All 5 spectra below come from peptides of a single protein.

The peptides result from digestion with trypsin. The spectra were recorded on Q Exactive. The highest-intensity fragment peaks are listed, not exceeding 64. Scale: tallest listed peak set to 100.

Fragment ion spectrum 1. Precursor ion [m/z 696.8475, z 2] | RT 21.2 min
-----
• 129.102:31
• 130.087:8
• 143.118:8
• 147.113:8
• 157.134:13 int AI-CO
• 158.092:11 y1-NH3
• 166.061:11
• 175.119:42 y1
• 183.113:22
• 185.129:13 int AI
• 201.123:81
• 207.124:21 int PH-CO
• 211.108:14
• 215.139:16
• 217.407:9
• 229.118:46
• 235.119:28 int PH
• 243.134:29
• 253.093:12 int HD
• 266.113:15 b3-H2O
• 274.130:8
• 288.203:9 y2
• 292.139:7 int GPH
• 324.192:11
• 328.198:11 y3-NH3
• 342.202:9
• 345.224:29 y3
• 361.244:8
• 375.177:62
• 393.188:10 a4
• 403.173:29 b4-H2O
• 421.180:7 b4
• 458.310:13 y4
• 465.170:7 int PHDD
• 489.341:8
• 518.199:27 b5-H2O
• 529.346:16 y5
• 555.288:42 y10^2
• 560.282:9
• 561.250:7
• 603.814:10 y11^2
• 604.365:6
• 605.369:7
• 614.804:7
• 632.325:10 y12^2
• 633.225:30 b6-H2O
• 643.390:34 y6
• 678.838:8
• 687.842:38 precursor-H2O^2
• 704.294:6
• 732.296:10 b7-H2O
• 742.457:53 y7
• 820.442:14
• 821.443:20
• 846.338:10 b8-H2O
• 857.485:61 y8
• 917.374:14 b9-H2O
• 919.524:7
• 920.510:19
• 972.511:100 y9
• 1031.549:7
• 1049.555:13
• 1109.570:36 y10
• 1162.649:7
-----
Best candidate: EGPHDDVNAIGIR (very strong, 99%)

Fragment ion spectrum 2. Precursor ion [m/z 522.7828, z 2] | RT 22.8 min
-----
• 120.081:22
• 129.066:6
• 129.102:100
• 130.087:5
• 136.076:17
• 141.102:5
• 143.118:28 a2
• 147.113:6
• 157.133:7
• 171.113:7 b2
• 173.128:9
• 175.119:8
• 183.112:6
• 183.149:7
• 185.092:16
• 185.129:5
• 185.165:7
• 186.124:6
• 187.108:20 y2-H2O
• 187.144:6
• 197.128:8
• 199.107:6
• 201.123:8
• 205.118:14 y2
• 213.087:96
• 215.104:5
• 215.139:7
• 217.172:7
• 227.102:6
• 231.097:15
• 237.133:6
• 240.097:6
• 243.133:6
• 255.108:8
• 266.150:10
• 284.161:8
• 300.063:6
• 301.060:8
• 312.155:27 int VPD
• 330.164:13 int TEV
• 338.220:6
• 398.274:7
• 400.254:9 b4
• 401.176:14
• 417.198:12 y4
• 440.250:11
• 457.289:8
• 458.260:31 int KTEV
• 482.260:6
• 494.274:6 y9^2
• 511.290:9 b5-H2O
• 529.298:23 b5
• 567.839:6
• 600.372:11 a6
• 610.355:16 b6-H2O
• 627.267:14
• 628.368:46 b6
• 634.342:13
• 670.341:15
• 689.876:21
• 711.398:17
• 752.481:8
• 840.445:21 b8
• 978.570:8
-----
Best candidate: GIKTEVPDVS (very strong, 99%)

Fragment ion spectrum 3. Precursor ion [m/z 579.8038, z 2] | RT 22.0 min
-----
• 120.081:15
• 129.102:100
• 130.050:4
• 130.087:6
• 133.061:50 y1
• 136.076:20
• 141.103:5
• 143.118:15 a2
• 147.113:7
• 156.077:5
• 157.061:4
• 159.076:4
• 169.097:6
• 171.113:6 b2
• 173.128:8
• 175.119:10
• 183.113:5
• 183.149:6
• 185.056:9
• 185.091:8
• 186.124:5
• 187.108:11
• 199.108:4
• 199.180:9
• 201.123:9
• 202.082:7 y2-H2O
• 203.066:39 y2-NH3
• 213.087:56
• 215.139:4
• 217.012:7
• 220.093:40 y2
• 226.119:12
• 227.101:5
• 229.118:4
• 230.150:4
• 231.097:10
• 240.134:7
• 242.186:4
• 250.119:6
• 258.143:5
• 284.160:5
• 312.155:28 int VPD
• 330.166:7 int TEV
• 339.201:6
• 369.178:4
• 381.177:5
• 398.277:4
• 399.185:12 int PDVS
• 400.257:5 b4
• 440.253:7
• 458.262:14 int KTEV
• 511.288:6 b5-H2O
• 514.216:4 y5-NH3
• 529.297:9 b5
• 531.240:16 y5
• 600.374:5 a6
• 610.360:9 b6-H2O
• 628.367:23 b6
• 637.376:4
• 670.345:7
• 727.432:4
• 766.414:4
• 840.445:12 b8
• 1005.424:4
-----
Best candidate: GIKTEVPDVSN (very strong, 99%)

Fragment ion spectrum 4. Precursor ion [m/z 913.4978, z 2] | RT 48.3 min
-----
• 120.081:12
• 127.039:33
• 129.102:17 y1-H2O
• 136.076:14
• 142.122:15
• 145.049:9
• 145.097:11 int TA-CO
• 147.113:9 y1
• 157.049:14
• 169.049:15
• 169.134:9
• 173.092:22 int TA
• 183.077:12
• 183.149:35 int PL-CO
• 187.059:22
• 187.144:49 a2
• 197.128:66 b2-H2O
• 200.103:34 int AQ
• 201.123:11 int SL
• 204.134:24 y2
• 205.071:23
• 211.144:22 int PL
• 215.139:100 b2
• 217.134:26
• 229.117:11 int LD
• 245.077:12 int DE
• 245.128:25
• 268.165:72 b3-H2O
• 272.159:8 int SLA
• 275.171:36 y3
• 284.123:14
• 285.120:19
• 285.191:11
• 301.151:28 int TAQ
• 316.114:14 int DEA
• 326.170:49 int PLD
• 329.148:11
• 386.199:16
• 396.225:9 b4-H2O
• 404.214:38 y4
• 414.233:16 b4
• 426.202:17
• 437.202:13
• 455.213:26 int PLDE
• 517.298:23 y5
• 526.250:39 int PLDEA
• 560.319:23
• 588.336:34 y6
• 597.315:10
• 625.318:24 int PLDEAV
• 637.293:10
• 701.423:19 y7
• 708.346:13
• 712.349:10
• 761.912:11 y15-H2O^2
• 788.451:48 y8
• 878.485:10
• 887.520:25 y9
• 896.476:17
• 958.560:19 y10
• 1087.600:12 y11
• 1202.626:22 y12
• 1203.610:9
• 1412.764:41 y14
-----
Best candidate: LTAQPLDEAVSLAIEAGK (very strong, 99%)

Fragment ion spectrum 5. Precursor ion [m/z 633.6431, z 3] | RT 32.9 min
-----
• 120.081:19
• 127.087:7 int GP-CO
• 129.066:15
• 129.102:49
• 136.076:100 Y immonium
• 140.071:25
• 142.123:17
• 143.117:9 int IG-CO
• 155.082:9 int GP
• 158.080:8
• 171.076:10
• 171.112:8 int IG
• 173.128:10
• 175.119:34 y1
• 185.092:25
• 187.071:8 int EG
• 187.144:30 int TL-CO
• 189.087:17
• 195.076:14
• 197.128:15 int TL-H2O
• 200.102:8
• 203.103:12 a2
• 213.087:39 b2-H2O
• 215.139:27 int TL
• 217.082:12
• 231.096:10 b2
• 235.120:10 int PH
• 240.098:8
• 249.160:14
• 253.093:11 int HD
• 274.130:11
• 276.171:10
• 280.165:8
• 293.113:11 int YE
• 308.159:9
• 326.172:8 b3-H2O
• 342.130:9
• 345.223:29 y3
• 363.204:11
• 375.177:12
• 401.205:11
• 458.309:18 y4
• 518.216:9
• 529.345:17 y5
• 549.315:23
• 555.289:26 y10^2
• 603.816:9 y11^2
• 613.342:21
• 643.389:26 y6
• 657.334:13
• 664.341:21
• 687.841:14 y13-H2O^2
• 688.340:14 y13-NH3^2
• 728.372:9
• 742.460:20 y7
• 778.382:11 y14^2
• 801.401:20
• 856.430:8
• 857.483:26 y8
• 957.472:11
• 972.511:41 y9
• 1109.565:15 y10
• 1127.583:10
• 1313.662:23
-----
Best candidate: ETLYEGPHDDVNAIGIR (very strong, 99%)

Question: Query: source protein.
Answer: Elongation factor 2 (AA0117_g10212, A0A177DKK1, Alternaria alternata).

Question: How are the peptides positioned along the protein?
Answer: ETLYEGPHDDVNAIGIR (354-370), EGPHDDVNAIGIR (358-370), LTAQPLDEAVSLAIEAGK (588-605), GIKTEVPDVS (828-837), GIKTEVPDVSN (828-838).

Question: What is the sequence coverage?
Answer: The coverage comes to 46 of 843 residues, or 5%.